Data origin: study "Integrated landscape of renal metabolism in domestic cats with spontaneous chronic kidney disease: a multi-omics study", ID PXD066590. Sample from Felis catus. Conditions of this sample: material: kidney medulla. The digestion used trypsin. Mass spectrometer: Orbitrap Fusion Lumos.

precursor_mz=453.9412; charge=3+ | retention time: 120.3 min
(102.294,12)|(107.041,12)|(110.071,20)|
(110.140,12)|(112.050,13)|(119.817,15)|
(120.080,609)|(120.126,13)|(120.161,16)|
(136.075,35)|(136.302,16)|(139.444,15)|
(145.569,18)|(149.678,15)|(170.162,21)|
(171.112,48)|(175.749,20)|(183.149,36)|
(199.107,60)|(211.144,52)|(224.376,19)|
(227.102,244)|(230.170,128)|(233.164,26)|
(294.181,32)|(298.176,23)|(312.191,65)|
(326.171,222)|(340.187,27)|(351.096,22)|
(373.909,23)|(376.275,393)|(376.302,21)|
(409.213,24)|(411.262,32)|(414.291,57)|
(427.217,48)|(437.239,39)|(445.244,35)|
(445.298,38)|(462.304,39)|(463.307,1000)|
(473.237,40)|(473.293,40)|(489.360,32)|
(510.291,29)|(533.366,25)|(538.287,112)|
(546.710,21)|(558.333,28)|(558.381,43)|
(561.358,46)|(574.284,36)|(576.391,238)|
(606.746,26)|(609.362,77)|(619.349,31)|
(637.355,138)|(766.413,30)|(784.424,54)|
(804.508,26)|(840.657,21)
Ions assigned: 376.275 [y1+], 463.307 [y2+], 576.391 [y3+], 199.107 [b2+], 312.191 [b3+], 538.287 [b5+], 637.355 [b6+], 784.424 [b7+], 445.298 [y2-H2O+], 558.381 [y3-H2O+], 294.181 [b3-H2O+], 619.349 [b6-H2O+], 766.413 [b7-H2O+], 171.112 [a2+], 510.291 [a5+], 609.362 [a6+], 183.149 [internal-PL-CO], 211.144 [internal-PL], 227.102 [internal-PE], 326.171 [internal-PEV], 340.187 [internal-LPE], 437.239 [internal-PLPE], 473.237 [internal-PEVF], 120.080 [immonium F], 230.170 [whole tag]
Top candidate: TPLPEVFLSK[TMT6plex]
Match probability: 0.99
Mods: a TMT 6/10/11-plex tag on K10
Matched intensity: 80%
Backbone bonds with an ion: 7 of 9
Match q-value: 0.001
Stretches of unproven order: T1-P2, P4-E5